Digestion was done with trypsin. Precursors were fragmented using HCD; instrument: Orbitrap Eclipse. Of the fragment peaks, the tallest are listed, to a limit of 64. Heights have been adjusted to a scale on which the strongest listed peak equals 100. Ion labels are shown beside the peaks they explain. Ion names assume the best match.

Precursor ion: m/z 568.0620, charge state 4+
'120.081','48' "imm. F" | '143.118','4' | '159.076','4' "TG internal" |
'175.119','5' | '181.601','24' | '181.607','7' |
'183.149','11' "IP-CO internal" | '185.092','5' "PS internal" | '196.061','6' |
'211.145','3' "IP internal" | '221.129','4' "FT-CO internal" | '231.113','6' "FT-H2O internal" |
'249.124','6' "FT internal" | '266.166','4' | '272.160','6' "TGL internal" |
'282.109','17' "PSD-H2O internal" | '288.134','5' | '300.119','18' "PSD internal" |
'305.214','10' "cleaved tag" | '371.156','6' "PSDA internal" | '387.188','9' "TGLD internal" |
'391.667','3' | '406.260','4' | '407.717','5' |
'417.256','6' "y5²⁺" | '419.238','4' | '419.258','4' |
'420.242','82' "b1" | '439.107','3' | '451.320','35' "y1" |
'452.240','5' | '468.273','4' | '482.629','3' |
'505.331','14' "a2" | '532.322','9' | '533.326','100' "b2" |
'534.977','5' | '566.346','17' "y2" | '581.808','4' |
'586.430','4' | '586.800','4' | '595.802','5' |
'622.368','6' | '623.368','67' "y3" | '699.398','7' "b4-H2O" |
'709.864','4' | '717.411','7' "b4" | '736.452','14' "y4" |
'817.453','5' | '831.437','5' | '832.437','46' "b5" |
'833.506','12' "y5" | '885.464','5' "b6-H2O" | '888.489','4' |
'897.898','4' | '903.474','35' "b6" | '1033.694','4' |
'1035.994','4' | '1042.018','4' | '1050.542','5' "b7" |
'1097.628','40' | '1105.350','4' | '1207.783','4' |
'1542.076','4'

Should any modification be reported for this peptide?
Modified: yes (a TMTpro tag on the N-terminus and a TMTpro tag on K16).

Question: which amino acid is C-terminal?
Lysine, i.e. K.

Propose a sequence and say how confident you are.
[TMTpro]-DIPSDAFTGLDPLGDK[TMTpro] (confident)

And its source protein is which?
Disabled homolog 2 (Dab2, P98078), residues 629 to 644.

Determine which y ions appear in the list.
y1, y2, y3, y4 and y5.